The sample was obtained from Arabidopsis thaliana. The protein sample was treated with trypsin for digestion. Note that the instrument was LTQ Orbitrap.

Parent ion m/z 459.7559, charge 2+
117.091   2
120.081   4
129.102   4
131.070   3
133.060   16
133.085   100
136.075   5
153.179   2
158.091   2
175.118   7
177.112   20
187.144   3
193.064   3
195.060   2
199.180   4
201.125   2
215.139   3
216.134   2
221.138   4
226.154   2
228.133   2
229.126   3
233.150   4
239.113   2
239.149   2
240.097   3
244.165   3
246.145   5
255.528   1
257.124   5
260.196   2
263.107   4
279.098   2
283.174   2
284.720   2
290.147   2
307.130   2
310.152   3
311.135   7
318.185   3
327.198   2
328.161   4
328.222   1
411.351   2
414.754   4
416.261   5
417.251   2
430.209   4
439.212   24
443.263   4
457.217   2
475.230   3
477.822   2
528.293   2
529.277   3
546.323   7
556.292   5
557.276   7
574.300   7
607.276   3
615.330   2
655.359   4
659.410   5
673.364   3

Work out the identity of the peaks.
133.06 y1 +N, 246.15 y2 +I, 257.12 b2 +QQ, 328.16 b3 +A, 475.23 b4 +F, 574.30 b5 +V, 673.36 b6 +V, 228.13 y2-H2O, 239.11 b2-H2O, 240.10 b2-NH3, 310.15 b3-H2O, 311.14 b3-NH3, 457.22 b4-H2O, 556.29 b5-H2O, 557.28 b5-NH3, 655.36 b6-H2O, 229.13 a2, 417.25 AFVV internal, 120.08 Imm-F

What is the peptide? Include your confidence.
QQAFVVIN
Conf.: 99%
Could also be: n/a

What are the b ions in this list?
b2, b3, b4, b5 and b6.

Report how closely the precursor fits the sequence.
The mass error is +0.2 ppm, as the calculated m/z is 459.7558.

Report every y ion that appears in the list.
y1 and y2.